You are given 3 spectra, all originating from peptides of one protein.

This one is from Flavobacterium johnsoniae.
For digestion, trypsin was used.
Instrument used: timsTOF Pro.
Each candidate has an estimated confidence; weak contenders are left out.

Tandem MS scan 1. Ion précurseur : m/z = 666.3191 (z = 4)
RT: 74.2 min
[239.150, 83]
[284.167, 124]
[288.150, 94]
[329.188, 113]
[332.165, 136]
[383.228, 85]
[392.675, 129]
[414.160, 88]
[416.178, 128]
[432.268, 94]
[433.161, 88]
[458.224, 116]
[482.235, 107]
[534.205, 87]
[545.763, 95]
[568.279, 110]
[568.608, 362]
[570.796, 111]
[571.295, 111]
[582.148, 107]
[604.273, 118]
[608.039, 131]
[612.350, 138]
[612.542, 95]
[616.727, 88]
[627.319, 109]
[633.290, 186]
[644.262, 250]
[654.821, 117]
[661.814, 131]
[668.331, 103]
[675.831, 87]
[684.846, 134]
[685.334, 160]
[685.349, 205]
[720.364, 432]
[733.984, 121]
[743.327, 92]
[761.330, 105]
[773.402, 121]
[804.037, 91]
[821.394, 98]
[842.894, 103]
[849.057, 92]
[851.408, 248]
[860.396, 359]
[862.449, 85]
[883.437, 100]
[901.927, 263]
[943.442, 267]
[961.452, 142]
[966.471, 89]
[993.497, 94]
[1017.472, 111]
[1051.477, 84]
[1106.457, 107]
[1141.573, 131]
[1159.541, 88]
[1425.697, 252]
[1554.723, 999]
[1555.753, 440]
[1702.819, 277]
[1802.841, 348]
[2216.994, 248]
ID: VTVQDSTETFDADIFMNHVLDHK (prob. 0.99)
Interpreted peaks:
[239.150, 83] "?"
[284.167, 124] "y2"
[288.150, 94] "?"
[329.188, 113] "?"
[332.165, 136] "?"
[383.228, 85] "?"
[392.675, 129] "?"
[414.160, 88] "?"
[416.178, 128] "?"
[432.268, 94] "?"
[433.161, 88] "?"
[458.224, 116] "?"
[482.235, 107] "?"
[534.205, 87] "?"
[545.763, 95] "?"
[568.279, 110] "?"
[568.608, 362] "?"
[570.796, 111] "y9^2"
[571.295, 111] "y9^2 13C"
[582.148, 107] "?"
[604.273, 118] "?"
[608.039, 131] "?"
[612.350, 138] "?"
[612.542, 95] "?"
[616.727, 88] "?"
[627.319, 109] "y10^2"
[633.290, 186] "?"
[644.262, 250] "?"
[654.821, 117] "?"
[661.814, 131] "precursor-H2O^4"
[668.331, 103] "?"
[675.831, 87] "y11-H2O^2"
[684.846, 134] "y11^2"
[685.334, 160] "?"
[685.349, 205] "y11^2 13C"
[720.364, 432] "y12^2"
[733.984, 121] "?"
[743.327, 92] "?"
[761.330, 105] "?"
[773.402, 121] "?"
[804.037, 91] "?"
[821.394, 98] "y21^3"
[842.894, 103] "y14-NH3^2"
[849.057, 92] "?"
[851.408, 248] "y14^2"
[860.396, 359] "b8"
[862.449, 85] "y7"
[883.437, 100] "?"
[901.927, 263] "y15^2"
[943.442, 267] "b9-H2O"
[961.452, 142] "b9"
[966.471, 89] "y16^2"
[993.497, 94] "y8"
[1017.472, 111] "?"
[1051.477, 84] "y18-H2O^2"
[1106.457, 107] "?"
[1141.573, 131] "?"
[1159.541, 88] "?"
[1425.697, 252] "?"
[1554.723, 999] "y13"
[1555.753, 440] "?"
[1702.819, 277] "?"
[1802.841, 348] "y15"
[2216.994, 248] "y19-H2O"

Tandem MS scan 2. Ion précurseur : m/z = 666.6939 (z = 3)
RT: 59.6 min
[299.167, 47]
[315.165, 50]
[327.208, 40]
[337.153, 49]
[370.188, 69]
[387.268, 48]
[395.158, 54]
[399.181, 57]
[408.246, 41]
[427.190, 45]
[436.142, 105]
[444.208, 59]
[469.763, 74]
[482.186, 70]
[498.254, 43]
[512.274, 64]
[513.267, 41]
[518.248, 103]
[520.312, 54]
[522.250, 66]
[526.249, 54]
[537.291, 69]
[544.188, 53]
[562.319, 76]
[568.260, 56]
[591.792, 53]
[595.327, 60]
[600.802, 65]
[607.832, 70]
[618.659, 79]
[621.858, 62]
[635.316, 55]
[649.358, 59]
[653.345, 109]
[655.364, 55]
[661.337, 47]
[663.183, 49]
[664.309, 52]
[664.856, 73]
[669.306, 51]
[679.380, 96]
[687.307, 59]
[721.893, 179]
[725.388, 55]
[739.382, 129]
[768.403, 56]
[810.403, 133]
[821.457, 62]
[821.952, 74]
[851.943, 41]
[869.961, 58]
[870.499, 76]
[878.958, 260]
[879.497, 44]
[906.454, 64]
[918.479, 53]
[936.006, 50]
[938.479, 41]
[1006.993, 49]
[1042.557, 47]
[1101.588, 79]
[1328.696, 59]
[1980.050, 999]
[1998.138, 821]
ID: QLDSLLNIYKAPESHAAK (prob. 0.99)
Interpreted peaks:
[299.167, 47] "?"
[315.165, 50] "?"
[327.208, 40] "?"
[337.153, 49] "?"
[370.188, 69] "y7^2"
[387.268, 48] "?"
[395.158, 54] "?"
[399.181, 57] "?"
[408.246, 41] "?"
[427.190, 45] "b4-NH3"
[436.142, 105] "?"
[444.208, 59] "b4"
[469.763, 74] "y9^2"
[482.186, 70] "?"
[498.254, 43] "?"
[512.274, 64] "?"
[513.267, 41] "?"
[518.248, 103] "?"
[520.312, 54] "?"
[522.250, 66] "?"
[526.249, 54] "?"
[537.291, 69] "?"
[544.188, 53] "?"
[562.319, 76] "?"
[568.260, 56] "?"
[591.792, 53] "?"
[595.327, 60] "?"
[600.802, 65] "?"
[607.832, 70] "y11^2"
[618.659, 79] "?"
[621.858, 62] "?"
[635.316, 55] "?"
[649.358, 59] "?"
[653.345, 109] "b6-NH3"
[655.364, 55] "?"
[661.337, 47] "?"
[663.183, 49] "?"
[664.309, 52] "?"
[664.856, 73] "y12^2"
[669.306, 51] "?"
[679.380, 96] "?"
[687.307, 59] "?"
[721.893, 179] "?"
[725.388, 55] "?"
[739.382, 129] "y7"
[768.403, 56] "?"
[810.403, 133] "y8"
[821.457, 62] "y15^2"
[821.952, 74] "y15^2 13C"
[851.943, 41] "?"
[869.961, 58] "y16-H2O^2"
[870.499, 76] "?"
[878.958, 260] "y16^2"
[879.497, 44] "b8-H2O"
[906.454, 64] "?"
[918.479, 53] "?"
[936.006, 50] "?"
[938.479, 41] "?"
[1006.993, 49] "?"
[1042.557, 47] "b9-H2O"
[1101.588, 79] "y10"
[1328.696, 59] "y12"
[1980.050, 999] "?"
[1998.138, 821] "?"

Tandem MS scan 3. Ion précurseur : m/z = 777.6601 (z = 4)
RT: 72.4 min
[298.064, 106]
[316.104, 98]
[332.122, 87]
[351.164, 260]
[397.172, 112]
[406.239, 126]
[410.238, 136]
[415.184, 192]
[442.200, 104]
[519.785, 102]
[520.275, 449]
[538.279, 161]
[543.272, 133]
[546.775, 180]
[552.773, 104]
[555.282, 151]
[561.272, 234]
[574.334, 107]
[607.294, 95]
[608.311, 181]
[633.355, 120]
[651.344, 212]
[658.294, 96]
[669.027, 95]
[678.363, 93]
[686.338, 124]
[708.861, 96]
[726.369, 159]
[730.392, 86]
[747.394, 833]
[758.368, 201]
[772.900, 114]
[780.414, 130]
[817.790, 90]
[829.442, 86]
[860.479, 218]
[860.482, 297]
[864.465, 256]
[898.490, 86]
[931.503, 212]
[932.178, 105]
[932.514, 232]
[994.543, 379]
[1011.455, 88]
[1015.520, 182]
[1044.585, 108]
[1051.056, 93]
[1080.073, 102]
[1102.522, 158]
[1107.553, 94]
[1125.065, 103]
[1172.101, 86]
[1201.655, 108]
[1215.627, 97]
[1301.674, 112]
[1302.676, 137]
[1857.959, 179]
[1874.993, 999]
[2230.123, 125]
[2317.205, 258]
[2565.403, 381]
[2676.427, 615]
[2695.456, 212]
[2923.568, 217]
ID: EGEVQNIHNVLFALNKPTDGAININTTGK (prob. 0.99)
Interpreted peaks:
[298.064, 106] "?"
[316.104, 98] "?"
[332.122, 87] "?"
[351.164, 260] "?"
[397.172, 112] "b4-H2O"
[406.239, 126] "?"
[410.238, 136] "?"
[415.184, 192] "b4"
[442.200, 104] "?"
[519.785, 102] "?"
[520.275, 449] "y5"
[538.279, 161] "?"
[543.272, 133] "y11-H2O^2"
[546.775, 180] "?"
[552.773, 104] "?"
[555.282, 151] "int. PTDGAI"
[561.272, 234] "?"
[574.334, 107] "?"
[607.294, 95] "?"
[608.311, 181] "b11-H2O^2"
[633.355, 120] "y6"
[651.344, 212] "y13^2"
[658.294, 96] "?"
[669.027, 95] "b18^3"
[678.363, 93] "?"
[686.338, 124] "?"
[708.861, 96] "?"
[726.369, 159] "b13^2"
[730.392, 86] "?"
[747.394, 833] "y7"
[758.368, 201] "?"
[772.900, 114] "?"
[780.414, 130] "?"
[817.790, 90] "y23^3"
[829.442, 86] "?"
[860.479, 218] "?"
[860.482, 297] "y8"
[864.465, 256] "y17^2"
[898.490, 86] "y25^3"
[931.503, 212] "y9"
[932.178, 105] "?"
[932.514, 232] "y9 13C"
[994.543, 379] "y19^2"
[1011.455, 88] "?"
[1015.520, 182] "?"
[1044.585, 108] "?"
[1051.056, 93] "?"
[1080.073, 102] "?"
[1102.522, 158] "b10-H2O"
[1107.553, 94] "?"
[1125.065, 103] "?"
[1172.101, 86] "b22-H2O^2"
[1201.655, 108] "?"
[1215.627, 97] "b11-H2O"
[1301.674, 112] "y13"
[1302.676, 137] "y13 13C"
[1857.959, 179] "y18-NH3"
[1874.993, 999] "y18"
[2230.123, 125] "b21-H2O"
[2317.205, 258] "?"
[2565.403, 381] "y24"
[2676.427, 615] "y25-NH3"
[2695.456, 212] "?"
[2923.568, 217] "?"

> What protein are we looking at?
Cytochrome c-type biogenesis protein CcsB (SAMN05444388_11031, A0A1M5SLW5).

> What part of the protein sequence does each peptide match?
EGEVQNIHNVLFALNKPTDGAININTTGK (207-235), VTVQDSTETFDADIFMNHVLDHK (381-403), QLDSLLNIYKAPESHAAK (527-544).

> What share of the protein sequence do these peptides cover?
covered=70; length=1074 residues; coverage=7%